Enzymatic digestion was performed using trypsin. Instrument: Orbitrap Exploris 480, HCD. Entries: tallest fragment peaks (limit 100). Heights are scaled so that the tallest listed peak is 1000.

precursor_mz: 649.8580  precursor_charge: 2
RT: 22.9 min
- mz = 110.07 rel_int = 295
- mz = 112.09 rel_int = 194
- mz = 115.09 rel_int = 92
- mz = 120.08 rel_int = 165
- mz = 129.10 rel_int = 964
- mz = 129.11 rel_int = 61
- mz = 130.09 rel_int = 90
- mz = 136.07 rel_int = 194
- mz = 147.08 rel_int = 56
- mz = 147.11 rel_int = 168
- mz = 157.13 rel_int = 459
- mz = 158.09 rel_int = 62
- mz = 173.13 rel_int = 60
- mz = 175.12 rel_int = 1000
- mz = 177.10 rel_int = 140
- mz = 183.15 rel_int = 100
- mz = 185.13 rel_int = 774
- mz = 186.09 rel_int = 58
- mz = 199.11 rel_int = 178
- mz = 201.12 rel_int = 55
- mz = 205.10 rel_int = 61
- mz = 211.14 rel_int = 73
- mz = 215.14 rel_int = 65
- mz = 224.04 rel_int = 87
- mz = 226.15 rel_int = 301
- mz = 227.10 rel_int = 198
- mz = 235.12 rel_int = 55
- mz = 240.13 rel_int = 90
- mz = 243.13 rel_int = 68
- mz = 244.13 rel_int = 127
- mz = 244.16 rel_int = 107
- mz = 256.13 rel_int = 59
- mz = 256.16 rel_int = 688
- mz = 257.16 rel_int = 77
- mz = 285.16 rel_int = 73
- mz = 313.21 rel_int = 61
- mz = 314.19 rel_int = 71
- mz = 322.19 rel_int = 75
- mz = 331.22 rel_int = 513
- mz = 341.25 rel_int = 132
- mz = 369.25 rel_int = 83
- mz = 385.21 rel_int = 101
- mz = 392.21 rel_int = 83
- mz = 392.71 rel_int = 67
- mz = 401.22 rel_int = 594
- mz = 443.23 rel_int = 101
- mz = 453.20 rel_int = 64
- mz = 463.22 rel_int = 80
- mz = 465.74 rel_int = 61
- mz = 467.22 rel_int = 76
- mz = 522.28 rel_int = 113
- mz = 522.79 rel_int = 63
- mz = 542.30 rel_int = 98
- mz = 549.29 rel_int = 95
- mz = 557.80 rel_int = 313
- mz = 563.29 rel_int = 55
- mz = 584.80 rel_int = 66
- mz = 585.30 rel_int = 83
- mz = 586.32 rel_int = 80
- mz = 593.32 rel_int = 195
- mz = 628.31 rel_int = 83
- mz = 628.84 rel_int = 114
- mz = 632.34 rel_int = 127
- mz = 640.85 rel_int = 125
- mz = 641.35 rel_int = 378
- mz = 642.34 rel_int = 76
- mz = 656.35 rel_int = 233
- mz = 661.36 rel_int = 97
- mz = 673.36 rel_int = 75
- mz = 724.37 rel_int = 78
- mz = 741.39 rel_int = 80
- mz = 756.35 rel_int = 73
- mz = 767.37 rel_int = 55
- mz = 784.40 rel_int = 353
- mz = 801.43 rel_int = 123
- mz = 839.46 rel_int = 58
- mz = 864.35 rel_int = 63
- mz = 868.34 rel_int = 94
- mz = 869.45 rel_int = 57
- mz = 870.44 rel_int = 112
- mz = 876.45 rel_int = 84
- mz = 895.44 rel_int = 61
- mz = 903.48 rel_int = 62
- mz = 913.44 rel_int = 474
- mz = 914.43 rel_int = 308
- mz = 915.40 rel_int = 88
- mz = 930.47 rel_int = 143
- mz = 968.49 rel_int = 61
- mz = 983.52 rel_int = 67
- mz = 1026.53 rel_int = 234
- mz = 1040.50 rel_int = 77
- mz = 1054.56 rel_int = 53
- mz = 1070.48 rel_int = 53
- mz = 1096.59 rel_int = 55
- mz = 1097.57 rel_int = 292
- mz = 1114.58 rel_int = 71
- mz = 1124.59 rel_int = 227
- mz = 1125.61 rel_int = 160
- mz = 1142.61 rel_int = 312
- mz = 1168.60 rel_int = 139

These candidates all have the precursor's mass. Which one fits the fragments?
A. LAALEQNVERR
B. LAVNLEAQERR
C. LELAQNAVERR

Candidate A.

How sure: 99%
Explained peaks: y1 (175.12), y2 (331.22), y5 (673.36), y6 (801.43), y6(2+) (401.22), y7 (930.47), y7(2+) (465.74), y8(2+) (522.28), y9 (1114.58), y9(2+) (557.80), y10(2+) (593.32), b2 (185.13), b3 (256.16), b4 (369.25), b8 (839.46), b9 (968.49), b10 (1124.59), y1-NH3 (158.09), y2-H2O (313.21), y2-NH3 (314.19), y3-NH3 (443.23), y4-NH3 (542.30), y5-NH3 (656.35), y6-NH3 (784.40), y6-H2O(2+) (392.21), y6-NH3(2+) (392.71), y7-NH3 (913.44), y8-NH3 (1026.53), y9-H2O (1096.59), y9-NH3 (1097.57), y9-NH3(2+) (549.29), y10-NH3 (1168.60), y10-NH3(2+) (584.80), a2 (157.13), a4 (341.25), precursor-H2O(2+) (640.85), precursor-NH3(2+) (641.35), internal LE-CO (215.14), internal LE (243.13), internal AALE (385.21), imm R-NH3 (112.09), imm R (129.11), y10-NH3(2+) 13C (585.30)